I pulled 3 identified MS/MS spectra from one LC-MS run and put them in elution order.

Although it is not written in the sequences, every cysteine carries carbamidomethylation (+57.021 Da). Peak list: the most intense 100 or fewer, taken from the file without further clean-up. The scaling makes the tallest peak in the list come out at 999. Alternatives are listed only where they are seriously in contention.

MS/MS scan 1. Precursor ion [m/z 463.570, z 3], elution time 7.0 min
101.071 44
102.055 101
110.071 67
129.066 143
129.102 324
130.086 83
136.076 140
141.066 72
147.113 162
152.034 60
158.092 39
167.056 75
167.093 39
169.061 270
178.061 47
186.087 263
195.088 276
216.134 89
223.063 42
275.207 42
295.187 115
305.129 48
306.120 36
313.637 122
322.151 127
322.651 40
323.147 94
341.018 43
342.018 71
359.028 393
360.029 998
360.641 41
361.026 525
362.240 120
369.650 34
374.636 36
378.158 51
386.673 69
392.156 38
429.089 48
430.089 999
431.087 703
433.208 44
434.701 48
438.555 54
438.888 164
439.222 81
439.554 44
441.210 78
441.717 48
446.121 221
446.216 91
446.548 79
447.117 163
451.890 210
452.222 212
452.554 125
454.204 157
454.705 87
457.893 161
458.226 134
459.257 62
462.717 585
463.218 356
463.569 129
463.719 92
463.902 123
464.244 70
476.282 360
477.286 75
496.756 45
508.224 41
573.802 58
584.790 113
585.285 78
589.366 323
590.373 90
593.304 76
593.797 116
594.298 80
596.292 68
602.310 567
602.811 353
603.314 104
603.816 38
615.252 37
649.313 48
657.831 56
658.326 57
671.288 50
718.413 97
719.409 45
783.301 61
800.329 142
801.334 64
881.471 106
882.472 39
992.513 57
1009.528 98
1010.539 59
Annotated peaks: 147.11: y1 +K, 275.21: y2 +K, 362.24: y3 +S, 476.28: y4 +N, 589.37: y5 +L, 295.19: y5++, 718.41: y6 +E, 881.47: y7 +Y, 1009.53: y8 +Q, 573.80: y9++ +H, 602.31: y10++ +G, 186.09: b2 +GQ, 508.22: b5 +GHQ, 671.29: b6 +Y, 800.33: b7 +E, 129.10: y1-H2O, 130.09: y1-NH3, 459.26: y4-NH3, 992.51: y8-NH3, 496.76: y8-NH3++, 593.30: y10-H2O++, 593.80: y10-NH3++, 657.83: y11-NH3++, 169.06: b2-NH3, 783.30: b7-NH3, 392.16: b7-NH3++, 158.09: a2, 457.89: p-NH3+++, 463.57: p+++, 323.15: int. QGH, 101.07: Imm-Q, 102.06: Imm-E, 110.07: Imm-H, 136.08: Imm-Y, 458.23: p-NH3+++ iso1, 463.90: p+++ iso1, 477.29: y4 iso1, 590.37: y5 iso1, 594.30: y10-NH3++ iso1, 602.81: y10++ iso1, 603.31: y10++ iso2, 603.82: y10++ iso3, 801.33: b7 iso1, 882.47: y7 iso1, 1010.54: y8 iso1
Call: GQGHQYELNSKK (confidence 99%)
Mods: none; Chemical formula: C59H93N19O20; Order not fixed by the main ion series: G1-Q2

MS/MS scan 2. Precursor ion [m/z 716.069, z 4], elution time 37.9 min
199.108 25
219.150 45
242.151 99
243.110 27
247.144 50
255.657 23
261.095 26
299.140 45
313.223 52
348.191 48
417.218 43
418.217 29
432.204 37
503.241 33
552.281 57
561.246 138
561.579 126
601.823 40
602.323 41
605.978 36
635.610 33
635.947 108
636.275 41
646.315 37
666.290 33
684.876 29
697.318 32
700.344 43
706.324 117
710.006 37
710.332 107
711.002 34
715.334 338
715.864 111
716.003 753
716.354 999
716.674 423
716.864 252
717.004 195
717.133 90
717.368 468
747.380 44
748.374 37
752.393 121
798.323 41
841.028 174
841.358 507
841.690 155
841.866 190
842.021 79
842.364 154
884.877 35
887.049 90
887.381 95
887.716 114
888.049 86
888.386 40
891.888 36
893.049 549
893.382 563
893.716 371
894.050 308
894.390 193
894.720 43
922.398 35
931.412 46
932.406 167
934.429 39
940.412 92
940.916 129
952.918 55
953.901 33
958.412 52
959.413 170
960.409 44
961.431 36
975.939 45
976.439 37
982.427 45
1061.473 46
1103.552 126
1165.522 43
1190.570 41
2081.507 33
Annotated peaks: 432.20: y3 +PCR, 503.24: y4 +A, 1061.47: y9, 841.36: y15++, 561.25: y15+++, 891.89: y16++ +T, 940.41: y17++ +P, 975.94: y18++ +A, 841.03: y23+++, 893.05: y25+++ +GV, 242.15: b3 +ALG, 982.43: b10, 931.41: y17-H2O++, 199.11: int. PT, 561.58: y15+++ iso1, 841.87: y15++ iso1, 842.36: y15++ iso2, 893.38: y25+++ iso1, 893.72: y25+++ iso2, 894.05: y25+++ iso3, 940.92: y17++ iso1, 976.44: y18++ iso1
Call: ALGVCSGHEAPTPEEGAHTEQAEAPCR (confidence 90%)
Mods: only the fixed ones; Chemical formula: C116H181N37O44S2; Order not fixed by the main ion series: A1-L2, C5-E9, P13-H18, T19-E23, P25-R27

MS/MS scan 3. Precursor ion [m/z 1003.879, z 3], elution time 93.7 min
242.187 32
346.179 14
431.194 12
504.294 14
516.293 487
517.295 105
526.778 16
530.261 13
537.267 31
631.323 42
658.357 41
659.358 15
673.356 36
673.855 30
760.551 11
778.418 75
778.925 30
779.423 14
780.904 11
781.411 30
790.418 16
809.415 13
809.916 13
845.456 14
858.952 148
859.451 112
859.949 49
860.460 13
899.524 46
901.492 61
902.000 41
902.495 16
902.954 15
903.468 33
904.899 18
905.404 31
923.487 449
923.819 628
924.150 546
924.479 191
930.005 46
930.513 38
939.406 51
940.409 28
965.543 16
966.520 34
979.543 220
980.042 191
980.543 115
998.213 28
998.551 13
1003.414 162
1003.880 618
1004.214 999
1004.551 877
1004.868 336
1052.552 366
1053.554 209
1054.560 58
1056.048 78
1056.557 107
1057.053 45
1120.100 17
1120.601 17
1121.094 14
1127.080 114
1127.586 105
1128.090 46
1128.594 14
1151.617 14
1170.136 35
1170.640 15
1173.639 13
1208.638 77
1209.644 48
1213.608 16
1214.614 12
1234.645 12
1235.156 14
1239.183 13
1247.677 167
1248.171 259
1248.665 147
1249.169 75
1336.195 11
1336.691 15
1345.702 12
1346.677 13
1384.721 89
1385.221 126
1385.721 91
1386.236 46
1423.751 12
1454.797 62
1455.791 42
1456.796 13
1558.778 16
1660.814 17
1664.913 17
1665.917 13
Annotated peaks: 516.29: y4, 631.32: y5 +D, 1052.55: y10, 526.78: y10++, 1151.62: y11 +V, 1208.64: y12 +G, 1345.70: y13 +H, 673.36: y13++, 778.42: y15++ +PL, 1056.05: y20++, 1120.10: y21++ +K, 1336.20: y25++, 1384.72: y26++ +P, 923.49: y26+++, 242.19: b2 +LK, 899.52: b8, 1454.80: b13, 1664.91: b15 +PL, 901.49: b16++ +H, 930.01: b17++ +G, 979.54: b18++ +V, 1247.68: b24++, 998.21: p-NH3+++, 1003.88: p+++, 431.19: int. PGFE, 504.29: int. PLHGV, 530.26: int. PGFEV, 537.27: int. PGPGLD, 658.36: int. PGFEVK, 517.30: y4 iso1, 659.36: int. PGFEVK iso1, 673.86: y13++ iso1, 778.93: y15++ iso1, 779.42: y15++ iso2, 902.00: b16++ iso1, 902.50: b16++ iso2, 923.82: y26+++ iso1, 924.15: y26+++ iso2, 924.48: y26+++ iso3, 930.51: b17++ iso1, 980.04: b18++ iso1, 980.54: b18++ iso2, 998.55: p-NH3+++ iso1, 1004.21: p+++ iso1, 1004.55: p+++ iso2, 1053.55: y10 iso1, 1054.56: y10 iso2, 1056.56: y20++ iso1, 1057.05: y20++ iso2, 1120.60: y21++ iso1, 1121.09: y21++ iso2, 1209.64: y12 iso1, 1248.17: b24++ iso1, 1248.67: b24++ iso2, 1249.17: b24++ iso3, 1336.69: y25++ iso1, 1385.22: y26++ iso1, 1385.72: y26++ iso2, 1455.79: b13 iso1, 1456.80: b13 iso2, 1665.92: b15 iso1
Call: LKPGFEVKPSELEPLHGVPGPGLDPFPR (confidence 90%)
Mods: none; Chemical formula: C141H217N35O38; Order not fixed by the main ion series: L1-K2, G4-V7, P9-E13, P14-L15, P19-L23, P25-R28

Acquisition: The sample is from Homo sapiens. Recorded for this sample: strain: U2OS; extract: His10-SUMO-2 conjugate purification (denaturing). Protease for the digest: trypsin. Precursor fragmentation: HCD.